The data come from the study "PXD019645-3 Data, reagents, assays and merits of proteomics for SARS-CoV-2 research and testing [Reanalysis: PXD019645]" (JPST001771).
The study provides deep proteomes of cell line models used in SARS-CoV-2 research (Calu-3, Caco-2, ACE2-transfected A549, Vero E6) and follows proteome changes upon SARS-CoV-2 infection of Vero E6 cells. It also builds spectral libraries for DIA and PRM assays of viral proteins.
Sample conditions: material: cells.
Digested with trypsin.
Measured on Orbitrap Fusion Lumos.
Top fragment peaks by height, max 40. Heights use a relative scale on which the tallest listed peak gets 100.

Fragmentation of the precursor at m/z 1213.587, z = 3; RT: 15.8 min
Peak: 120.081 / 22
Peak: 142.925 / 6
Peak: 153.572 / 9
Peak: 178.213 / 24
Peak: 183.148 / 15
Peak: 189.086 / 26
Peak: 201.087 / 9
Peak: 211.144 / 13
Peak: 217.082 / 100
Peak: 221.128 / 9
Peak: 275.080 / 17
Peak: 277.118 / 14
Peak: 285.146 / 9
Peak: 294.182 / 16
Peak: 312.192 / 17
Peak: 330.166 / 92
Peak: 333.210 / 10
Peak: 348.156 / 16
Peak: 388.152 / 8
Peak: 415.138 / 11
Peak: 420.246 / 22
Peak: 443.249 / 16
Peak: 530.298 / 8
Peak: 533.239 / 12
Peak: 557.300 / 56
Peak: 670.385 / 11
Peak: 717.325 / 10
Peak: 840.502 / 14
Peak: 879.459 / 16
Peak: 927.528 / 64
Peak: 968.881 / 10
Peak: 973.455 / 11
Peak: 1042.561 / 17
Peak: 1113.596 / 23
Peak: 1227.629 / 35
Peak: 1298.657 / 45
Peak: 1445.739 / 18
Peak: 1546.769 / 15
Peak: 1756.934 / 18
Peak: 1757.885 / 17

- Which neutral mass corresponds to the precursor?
  3637.739 Da, the result of (m/z minus 1.00728) times 3.

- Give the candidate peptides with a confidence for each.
  SELINC[Carbamidomethyl]SAQFEANAFEAPLTFANADSGLLHSSVK
Confidence: firm
Close rivals: none close

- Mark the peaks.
  120.081: F immonium
183.148: int. PL-CO
189.086: a2
201.087: int. EA
211.144: int. PL
217.082: b2
275.080: int. NC[Carbamidomethyl]
277.118: int. FE
294.182: int. PLT-H2O
312.192: int. PLT
330.166: b3
333.210: y3
348.156: int. FEA
420.246: y4
443.249: b4
530.298: int. PLTFA
557.300: b5
670.385: y6
717.325: b6
840.502: y8
927.528: y9
1042.561: y10
1113.596: y11
1227.629: y12
1298.657: y13
1445.739: y14
1546.769: y15
1756.934: y17